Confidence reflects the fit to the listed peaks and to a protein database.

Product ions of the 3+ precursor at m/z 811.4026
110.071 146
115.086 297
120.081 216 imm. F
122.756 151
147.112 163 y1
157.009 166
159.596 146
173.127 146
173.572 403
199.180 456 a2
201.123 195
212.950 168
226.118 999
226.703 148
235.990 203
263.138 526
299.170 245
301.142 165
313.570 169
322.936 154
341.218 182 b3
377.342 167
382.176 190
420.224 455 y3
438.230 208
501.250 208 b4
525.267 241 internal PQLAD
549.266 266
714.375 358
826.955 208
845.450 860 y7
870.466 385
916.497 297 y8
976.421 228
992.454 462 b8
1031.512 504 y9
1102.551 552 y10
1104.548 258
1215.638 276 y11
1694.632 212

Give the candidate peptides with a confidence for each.
LINC[+57.0215]TFNEPQLADAPQTVSWK (very high)

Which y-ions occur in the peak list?
y1, y3, y7, y8, y9, y10 and y11.

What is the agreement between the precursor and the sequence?
Computed m/z 811.4020, giving +0.7 ppm error.